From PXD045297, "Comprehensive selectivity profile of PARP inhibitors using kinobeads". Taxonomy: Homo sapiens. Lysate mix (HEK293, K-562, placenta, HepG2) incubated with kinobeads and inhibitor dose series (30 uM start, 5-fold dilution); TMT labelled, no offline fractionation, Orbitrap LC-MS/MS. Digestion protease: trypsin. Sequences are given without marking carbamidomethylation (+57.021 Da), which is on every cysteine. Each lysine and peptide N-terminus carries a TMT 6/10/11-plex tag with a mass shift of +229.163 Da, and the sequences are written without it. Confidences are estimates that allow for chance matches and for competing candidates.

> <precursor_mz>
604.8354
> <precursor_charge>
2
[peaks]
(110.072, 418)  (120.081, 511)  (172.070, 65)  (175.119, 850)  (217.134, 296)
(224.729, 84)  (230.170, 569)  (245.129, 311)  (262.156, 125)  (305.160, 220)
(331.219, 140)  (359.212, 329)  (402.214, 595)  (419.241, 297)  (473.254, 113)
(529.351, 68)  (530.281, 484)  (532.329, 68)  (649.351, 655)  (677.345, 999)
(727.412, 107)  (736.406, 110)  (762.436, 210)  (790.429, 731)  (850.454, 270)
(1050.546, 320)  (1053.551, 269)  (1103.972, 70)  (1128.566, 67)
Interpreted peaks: 677.345 is b4 | 175.119 is y1 | 790.429 is b5 | 649.351 is a4 | 402.214 is y3-NH3 | 230.170 is tag ion | 120.081 is imm(F) | 530.281 is b3 | 359.212 is b1 | 245.129 is PF internal | 419.241 is y3 | 217.134 is PF-CO internal | 850.454 is y7 | 305.160 is y2-NH3 | 762.436 is a5 | 331.219 is a1 | 473.254 is b2 | 736.406 is y6 | 532.329 is y4 | 172.070 is NG internal
Peptide matches:
1. ENGFLPFR, probability 0.99
Modified residues: only the fixed ones
Theoretical neutral mass: 1207.6552 Da
Precursor error: +0.8 ppm
Backbone bonds with an ion: 6 of 7
Organism: Homo sapiens